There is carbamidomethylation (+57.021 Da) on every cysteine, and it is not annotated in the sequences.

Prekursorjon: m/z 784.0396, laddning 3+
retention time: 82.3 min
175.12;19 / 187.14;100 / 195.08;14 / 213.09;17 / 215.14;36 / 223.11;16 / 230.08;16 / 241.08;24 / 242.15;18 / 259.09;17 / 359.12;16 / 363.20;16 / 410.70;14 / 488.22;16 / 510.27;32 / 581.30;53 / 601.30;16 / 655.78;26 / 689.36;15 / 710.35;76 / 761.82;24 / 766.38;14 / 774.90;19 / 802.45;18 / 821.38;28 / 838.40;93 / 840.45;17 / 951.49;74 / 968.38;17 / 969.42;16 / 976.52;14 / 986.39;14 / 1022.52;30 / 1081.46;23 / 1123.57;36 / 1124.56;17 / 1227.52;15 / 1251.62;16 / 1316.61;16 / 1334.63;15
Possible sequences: {"[+42.0106]-ESPYDHQSLQTALQEAFTSR": 0.75}
Observed mass: 2349.097 Da
Ion assignments: 838.40: y7+ | 710.35: y6+ | 951.49: y8+ | 581.30: y5+ | 1123.57: y10+ | 510.27: y4+ | 1022.52: y9+ | 821.38: y7-NH3+ | 655.78: b11-H2O++ | 241.08: b2-H2O+ | 1081.46: b9-H2O+ | 175.12: y1+ | 242.15: internal-LQ | 259.09: b2+ | 968.38: b8-H2O+ | 363.20: y3+ | 1251.62: y11+ | 1227.52: b10+ | 986.39: b8+ | 410.70: y7-H2O++

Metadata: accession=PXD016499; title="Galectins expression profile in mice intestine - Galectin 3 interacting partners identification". This one is from Mus musculus. Sample conditions: strain: C57BL/6; material: jejunum enterocytes. enzyme=trypsin. Fragment ions were generated by HCD.